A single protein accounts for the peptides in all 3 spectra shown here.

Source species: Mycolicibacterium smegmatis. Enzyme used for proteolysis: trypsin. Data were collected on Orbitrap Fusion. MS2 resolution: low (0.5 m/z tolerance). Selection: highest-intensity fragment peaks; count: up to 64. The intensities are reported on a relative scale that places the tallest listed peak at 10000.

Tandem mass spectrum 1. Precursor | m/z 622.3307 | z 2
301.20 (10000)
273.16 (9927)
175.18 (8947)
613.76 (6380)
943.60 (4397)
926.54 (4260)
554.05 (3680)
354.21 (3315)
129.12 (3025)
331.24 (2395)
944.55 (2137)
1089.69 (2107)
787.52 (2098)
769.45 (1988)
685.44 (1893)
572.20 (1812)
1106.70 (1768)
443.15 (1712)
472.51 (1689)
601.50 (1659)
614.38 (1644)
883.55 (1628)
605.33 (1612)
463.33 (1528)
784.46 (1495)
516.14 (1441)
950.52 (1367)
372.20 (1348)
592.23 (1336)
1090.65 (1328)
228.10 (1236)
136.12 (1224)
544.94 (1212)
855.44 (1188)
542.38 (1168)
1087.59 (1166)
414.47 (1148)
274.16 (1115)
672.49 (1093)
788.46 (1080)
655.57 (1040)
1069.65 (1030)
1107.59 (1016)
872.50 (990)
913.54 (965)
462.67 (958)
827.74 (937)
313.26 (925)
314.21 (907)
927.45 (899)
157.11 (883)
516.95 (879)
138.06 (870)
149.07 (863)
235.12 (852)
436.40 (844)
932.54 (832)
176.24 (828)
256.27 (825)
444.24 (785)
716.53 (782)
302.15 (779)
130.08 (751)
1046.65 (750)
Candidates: {"HYAAELVERR": "almost certain, 99%"}
Peak annotations:
| m/z | ion |
|---|---|
| 301.20 | b2 |
| 273.16 | a2 |
| 175.18 | y1 |
| 613.76 | prec-18(2+) |
| 943.60 | y8 |
| 926.54 | y8-17 |
| 554.05 | y9(2+) |
| 354.21 | b3-18 |
| 331.24 | y2 |
| 944.55 | y8 iso1 |
| 685.44 | b6 |
| 572.20 | b5 |
| 1106.70 | y9 |
| 472.51 | y8(2+) |
| 784.46 | b7 |
| 372.20 | b3 |
| 136.12 | Imm-Y |
| 542.38 | y4-17 |
| 672.49 | y5 |
| 1069.65 | b9 |
| 1107.59 | y9 iso1 |
| 872.50 | y7 |
| 913.54 | b8 |
| 313.26 | y2-18 |
| 927.45 | y8-17 iso1 |

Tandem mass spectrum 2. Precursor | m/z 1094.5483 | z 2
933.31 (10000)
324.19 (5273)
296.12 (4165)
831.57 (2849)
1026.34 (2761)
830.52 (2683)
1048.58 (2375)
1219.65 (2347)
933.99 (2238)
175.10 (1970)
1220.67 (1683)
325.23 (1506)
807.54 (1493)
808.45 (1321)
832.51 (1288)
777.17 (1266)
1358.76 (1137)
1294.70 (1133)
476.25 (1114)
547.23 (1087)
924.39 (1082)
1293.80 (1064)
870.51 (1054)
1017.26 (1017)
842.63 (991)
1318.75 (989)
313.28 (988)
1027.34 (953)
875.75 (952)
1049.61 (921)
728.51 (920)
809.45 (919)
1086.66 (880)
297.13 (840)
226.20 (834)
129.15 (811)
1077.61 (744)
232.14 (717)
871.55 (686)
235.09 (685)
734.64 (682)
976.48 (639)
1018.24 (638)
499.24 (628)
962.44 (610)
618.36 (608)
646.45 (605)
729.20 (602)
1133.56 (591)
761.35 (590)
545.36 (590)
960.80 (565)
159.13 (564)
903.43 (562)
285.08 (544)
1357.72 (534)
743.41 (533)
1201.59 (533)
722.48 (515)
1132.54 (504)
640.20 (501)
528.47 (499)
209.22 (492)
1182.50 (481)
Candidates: {"HWPQSPHVSAVNSGVESLTR": "almost certain, 99%"}
Peak annotations:
| m/z | ion |
|---|---|
| 933.31 | y18(2+) |
| 324.19 | b2 |
| 296.12 | a2 |
| 1026.34 | y19(2+) |
| 830.52 | y8-18 |
| 1219.65 | y12 |
| 175.10 | y1 |
| 1220.67 | y12 iso1 |
| 777.17 | y15(2+) |
| 476.25 | y4 |
| 870.51 | b7 |
| 1017.26 | y19-18(2+) |
| 1318.75 | y13 |
| 728.51 | y14(2+) |
| 871.55 | b7 iso1 |
| 962.44 | y9 |
| 618.36 | b5-18 |
| 761.35 | y7 |
| 159.13 | Imm-W |
| 743.41 | y7-18 |
| 1201.59 | y12-18 |
| 1132.54 | y11 |

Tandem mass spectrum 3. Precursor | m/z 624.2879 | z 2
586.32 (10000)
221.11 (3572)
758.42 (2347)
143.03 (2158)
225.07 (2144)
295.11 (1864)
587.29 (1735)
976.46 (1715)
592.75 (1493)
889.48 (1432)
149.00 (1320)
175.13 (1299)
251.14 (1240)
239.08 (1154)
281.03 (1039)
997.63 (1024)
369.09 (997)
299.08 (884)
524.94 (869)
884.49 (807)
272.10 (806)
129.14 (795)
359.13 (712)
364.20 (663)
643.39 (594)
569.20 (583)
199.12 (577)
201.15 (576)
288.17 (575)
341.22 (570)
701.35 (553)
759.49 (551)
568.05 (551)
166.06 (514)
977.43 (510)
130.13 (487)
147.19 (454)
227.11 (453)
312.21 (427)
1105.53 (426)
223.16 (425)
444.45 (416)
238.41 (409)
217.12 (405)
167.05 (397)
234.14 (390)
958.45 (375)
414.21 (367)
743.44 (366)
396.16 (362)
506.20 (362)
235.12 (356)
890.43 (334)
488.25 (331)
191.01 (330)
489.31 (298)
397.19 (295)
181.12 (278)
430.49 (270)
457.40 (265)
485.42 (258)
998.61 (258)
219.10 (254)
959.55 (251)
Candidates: {"AAESMGDPSNLR": "almost certain, 99%"}
Peak annotations:
| m/z | ion |
|---|---|
| 586.32 | y5 |
| 758.42 | y7 |
| 143.03 | b2 |
| 587.29 | y5 iso1 |
| 976.46 | y9 |
| 889.48 | y8 |
| 175.13 | y1 |
| 272.10 | b3 |
| 359.13 | b4 |
| 288.17 | y2 |
| 341.22 | b4-18 |
| 701.35 | y6 |
| 759.49 | y7 iso1 |
| 977.43 | y9 iso1 |
| 1105.53 | y10 |
| 958.45 | y9-18 |
| 890.43 | y8 iso1 |
| 489.31 | y4 |
| 959.55 | y9-18 iso1 |

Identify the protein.
Short-chain dehydrogenase/reductase SDR (MSMEI_4026, I7GCW9).

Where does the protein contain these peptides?
AAESMGDPSNLR (47-58), HWPQSPHVSAVNSGVESLTR (145-164), HYAAELVERR (165-174).

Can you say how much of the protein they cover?
16% of the sequence (42 out of 260 residues).